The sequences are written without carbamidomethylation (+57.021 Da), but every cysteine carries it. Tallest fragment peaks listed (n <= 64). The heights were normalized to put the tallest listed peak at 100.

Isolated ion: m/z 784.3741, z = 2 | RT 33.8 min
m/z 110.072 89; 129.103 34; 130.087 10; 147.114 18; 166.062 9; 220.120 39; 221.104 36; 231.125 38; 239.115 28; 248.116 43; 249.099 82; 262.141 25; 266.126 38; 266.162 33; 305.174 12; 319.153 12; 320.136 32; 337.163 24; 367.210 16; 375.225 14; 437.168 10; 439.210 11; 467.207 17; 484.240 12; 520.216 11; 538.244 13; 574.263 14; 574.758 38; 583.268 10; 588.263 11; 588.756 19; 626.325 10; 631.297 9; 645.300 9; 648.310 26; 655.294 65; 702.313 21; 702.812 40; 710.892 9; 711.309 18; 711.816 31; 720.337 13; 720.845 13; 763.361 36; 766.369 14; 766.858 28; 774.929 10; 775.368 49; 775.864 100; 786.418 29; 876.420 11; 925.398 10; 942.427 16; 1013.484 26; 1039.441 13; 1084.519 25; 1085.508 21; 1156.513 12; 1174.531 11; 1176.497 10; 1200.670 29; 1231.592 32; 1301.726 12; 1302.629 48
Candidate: QHAFAHIDNHLDK and a sodium ion in place of a proton (+21.982 Da), position not fixed by the fragments
Estimated confidence: probable
From protein: Elongation factor 3 (CEF3, P25997); Position in protein: 743-755; Neutral mass: 1566.734 Da
Peak annotations: y1 147.114 | y2 262.141 | y3 375.225 | y5 626.325 | y7 876.420 | y8 1013.484 | y9 1084.519 | y10 1231.592 | y11 1302.629 | y12^2 720.337 | b2 266.126 | b3 337.163 | b8 942.427 | y1-18 129.103 | y1-17 130.087 | b2-18 248.116 | b2-17 249.099 | b3-18 319.153 | b3-17 320.136 | b4-17 467.207 | b5-17 538.244 | b8-17 925.398 | b9-17 1039.441 | b9-17^2 520.216 | b10-17 1176.497 | b10-18^2 588.263 | b10-17^2 588.756 | b11-17^2 645.300 | b12-18^2 702.313 | b12-17^2 702.812 | precursor-18^2 775.368 | precursor-17^2 775.864 | imm H 110.072 | y12^2 M+1 720.845

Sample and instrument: In terms of species, the sample is from Candida albicans. Digestion enzyme: trypsin. Peptides were fragmented with HCD and the spectra were recorded on LTQ Orbitrap Elite.